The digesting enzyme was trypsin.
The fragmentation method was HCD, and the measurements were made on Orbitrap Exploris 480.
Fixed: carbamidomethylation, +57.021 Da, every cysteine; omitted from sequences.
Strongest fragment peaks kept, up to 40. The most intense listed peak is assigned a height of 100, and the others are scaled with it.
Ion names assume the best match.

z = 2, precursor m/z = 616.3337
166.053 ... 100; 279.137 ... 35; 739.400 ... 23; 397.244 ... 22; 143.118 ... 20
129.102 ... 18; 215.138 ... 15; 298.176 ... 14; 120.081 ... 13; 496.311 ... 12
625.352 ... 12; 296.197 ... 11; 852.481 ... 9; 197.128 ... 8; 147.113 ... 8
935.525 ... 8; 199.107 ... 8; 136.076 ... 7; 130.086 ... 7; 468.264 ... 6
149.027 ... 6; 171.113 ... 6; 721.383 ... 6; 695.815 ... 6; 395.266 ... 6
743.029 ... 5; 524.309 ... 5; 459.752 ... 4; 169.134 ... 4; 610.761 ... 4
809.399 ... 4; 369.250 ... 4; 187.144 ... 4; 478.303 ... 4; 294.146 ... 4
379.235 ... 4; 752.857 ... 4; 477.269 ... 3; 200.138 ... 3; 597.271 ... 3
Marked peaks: 166.053: y1, 279.137: y2, 739.400: b7, 397.244: b4, 215.138: y2-CH4SO, 298.176: b3, 496.311: b5, 625.352: b6, 296.197: internal PVV, 852.481: b8, 197.128: internal PV, 935.525: b9-H2O, 199.107: b2, 171.113: a2, 721.383: b7-H2O, 395.266: internal PVVV, 524.309: internal PVVVE, 169.134: internal PV-CO, 369.250: a4, 478.303: b5-H2O, 379.235: b4-H2O
Proposed peptide: TPVVVENITLM[Oxidation]
Confidence: almost certain, 99%
Modifications: oxidation on M11; Monoisotopic mass: 1230.6530 Da; Error: -0.1 ppm; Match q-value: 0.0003; Order taken from the database: T1-P2